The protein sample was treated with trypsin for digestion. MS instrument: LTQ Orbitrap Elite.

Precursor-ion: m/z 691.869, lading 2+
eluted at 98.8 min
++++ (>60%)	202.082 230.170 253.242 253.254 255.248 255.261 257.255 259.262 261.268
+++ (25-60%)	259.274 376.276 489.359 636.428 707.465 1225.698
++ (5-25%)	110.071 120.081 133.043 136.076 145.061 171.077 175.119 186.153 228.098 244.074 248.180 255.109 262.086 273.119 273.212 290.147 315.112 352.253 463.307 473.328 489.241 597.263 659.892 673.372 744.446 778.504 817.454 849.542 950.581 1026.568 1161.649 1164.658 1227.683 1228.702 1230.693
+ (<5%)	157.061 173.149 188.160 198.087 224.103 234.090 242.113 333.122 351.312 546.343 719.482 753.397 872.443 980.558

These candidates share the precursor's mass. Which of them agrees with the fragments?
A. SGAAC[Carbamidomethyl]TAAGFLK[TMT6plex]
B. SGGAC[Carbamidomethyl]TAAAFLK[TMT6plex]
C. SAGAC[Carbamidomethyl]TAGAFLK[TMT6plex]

B
How many b and y ions does each candidate match? 4 for A, 10 for B and 4 for C.

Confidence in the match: firm
Annotated peaks: 120.08 -> imm(F); 133.04 -> imm(C(cam)); 145.06 -> b_2; 202.08 -> b_3; 230.17 -> whole tag; 255.11 -> b_4-H2O; 273.12 -> b_4; 315.11 -> int(AC[Carbamidomethyl]T-H2O); 333.12 -> int(AC[Carbamidomethyl]T); 376.28 -> y_1; 489.36 -> y_2; 636.43 -> y_3; 707.47 -> y_4; 778.50 -> y_5; 849.54 -> y_6; 950.58 -> y_7